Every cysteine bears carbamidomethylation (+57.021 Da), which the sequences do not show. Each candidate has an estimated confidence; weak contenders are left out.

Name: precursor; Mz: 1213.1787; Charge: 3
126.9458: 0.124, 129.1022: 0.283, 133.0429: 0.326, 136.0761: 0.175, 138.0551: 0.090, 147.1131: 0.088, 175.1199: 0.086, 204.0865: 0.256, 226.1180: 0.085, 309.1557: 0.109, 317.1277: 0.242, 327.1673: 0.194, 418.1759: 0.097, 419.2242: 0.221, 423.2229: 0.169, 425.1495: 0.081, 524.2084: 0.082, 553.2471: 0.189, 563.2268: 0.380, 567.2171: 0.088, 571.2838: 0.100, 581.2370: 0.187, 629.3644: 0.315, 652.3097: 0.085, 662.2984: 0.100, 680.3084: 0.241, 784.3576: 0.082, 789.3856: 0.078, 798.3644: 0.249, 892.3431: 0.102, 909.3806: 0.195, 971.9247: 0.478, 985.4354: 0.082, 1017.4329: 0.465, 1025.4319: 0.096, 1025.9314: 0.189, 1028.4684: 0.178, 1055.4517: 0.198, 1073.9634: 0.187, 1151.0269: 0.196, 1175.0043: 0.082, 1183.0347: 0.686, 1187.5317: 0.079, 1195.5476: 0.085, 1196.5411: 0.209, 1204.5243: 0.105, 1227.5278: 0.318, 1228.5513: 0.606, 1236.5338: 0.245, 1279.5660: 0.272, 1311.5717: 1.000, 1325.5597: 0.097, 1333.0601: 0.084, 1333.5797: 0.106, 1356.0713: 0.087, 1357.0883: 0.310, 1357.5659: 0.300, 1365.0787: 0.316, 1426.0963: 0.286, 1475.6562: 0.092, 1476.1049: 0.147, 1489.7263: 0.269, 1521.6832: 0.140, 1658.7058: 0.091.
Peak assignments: [(129.1022, "a2"), (133.0429, "imm C(cam)"), (136.0761, "imm Y"), (147.1131, "y1"), (317.1277, "b3"), (418.1759, "b4"), (419.2242, "y4"), (423.2229, "internal-PPDI"), (425.1495, "internal-CTY"), (553.2471, "a5"), (563.2268, "b5-H2O"), (581.2370, "b5"), (629.3644, "y6"), (652.3097, "a6"), (662.2984, "b6-H2O"), (680.3084, "b6"), (789.3856, "y7"), (892.3431, "b8-NH3"), (909.3806, "b8"), (1025.4319, "y16^2+"), (1025.9314, "y16^2+ isotope"), (1227.5278, "y20-H2O^2+"), (1236.5338, "y20^2+"), (1356.0713, "y22-H2O^2+"), (1365.0787, "y22^2+")]
Sequence: GVCTYVNDPCPPDIPYDCRDQM[+31.9898]YCPLGTNK
Probability: 35%

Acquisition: Peptides were produced with trypsin as the protease. Precursor fragmentation: HCD.